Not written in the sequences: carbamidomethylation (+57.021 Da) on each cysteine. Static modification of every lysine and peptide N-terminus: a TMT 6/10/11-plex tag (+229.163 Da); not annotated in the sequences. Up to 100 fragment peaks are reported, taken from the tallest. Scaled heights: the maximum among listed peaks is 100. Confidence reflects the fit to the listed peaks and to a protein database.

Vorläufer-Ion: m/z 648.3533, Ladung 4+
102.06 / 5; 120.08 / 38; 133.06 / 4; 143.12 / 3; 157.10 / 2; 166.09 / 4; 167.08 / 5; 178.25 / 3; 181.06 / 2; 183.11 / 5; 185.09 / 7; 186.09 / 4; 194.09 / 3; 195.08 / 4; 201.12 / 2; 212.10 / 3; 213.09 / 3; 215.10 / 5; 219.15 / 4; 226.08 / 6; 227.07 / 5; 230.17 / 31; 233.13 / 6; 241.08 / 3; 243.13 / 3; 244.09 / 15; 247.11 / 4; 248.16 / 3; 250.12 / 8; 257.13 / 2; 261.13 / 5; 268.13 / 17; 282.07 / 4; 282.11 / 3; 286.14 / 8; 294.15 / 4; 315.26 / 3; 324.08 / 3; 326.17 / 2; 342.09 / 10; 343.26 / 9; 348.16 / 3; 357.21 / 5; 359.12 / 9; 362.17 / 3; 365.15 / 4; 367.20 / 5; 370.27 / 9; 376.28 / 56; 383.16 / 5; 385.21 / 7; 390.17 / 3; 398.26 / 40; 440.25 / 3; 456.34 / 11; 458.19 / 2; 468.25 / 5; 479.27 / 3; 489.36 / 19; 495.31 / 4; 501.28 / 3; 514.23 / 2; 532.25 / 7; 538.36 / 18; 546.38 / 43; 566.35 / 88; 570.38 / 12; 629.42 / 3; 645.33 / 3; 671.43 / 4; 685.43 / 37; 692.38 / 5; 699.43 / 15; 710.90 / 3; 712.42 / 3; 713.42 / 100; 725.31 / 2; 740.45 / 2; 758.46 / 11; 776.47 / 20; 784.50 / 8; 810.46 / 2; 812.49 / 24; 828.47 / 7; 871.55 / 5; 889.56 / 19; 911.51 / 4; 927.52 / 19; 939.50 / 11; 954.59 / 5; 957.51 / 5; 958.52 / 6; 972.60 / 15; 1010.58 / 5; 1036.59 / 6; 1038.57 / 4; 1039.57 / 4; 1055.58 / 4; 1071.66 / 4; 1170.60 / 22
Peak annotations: 102.06 (imm E), 120.08 (imm F), 157.10 (internal-PS-CO), 167.08 (internal-PS-H2O), 183.11 (internal-TV-H2O), 185.09 (internal-PS), 201.12 (internal-TV), 213.09 (internal-DP), 215.10 (internal-VD), 230.17 (tag ion), 233.13 (internal-M[Oxidation]L-CO), 243.13 (internal-LE), 244.09 (internal-DQ), 247.11 (internal-VM[Oxidation]), 261.13 (internal-M[Oxidation]L), 268.13 (internal-PST-H2O), 286.14 (internal-PST), 348.16 (internal-TVM[Oxidation]), 359.12 (internal-DQD), 362.17 (internal-FVD), 370.27 (a2), 376.28 (y1), 385.21 (internal-PSTV), 390.17 (internal-M[Oxidation]LE), 398.26 (b2), 458.19 (internal-VDQD), 489.36 (y2), 495.31 (b3), 532.25 (internal-PSTVM[Oxidation]), 538.36 (a4), 546.38 (y3), 566.35 (b4), 629.42 (y4-H2O), 645.33 (internal-PSTVM[Oxidation]L), 685.43 (a5), 710.90 (y11^2), 713.42 (b5), 758.46 (y5-H2O), 776.47 (y5), 784.50 (a6), 812.49 (b6), 871.55 (y6-H2O), 889.56 (y6), 927.52 (b7), 939.50 (y15^2), 972.60 (y7-CH4SO), 1036.59 (y7), 1055.58 (b8), 1071.66 (y8-CH4SO), 1170.60 (b9)
Peptide: PAPAFVDQDPSTVM[Oxidation]LETGIK (almost certain, 98%)
Chemical formula: C110[13C]8H190N24[15N]2O36S; Calculated monoisotopic mass: 2589.3766 Da; Bond coverage: 14 of 19; From protein: ATP synthase subunit beta (atpD, B8FZ34); Position in protein: 115-134; Taxon: Desulfitobacterium hafniense; Observed mass: 2589.384 Da

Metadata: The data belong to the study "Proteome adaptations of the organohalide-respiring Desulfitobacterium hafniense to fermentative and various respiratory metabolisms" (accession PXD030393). Taxon: Desulfitobacterium hafniense DCB-2. Sample conditions: strain: DCB-2; material: cells; extract: OFF-Gel peptide fraction; fraction: 01. The enzyme used for digestion was trypsin. Precursors were fragmented using HCD; instrument: Orbitrap Fusion Lumos.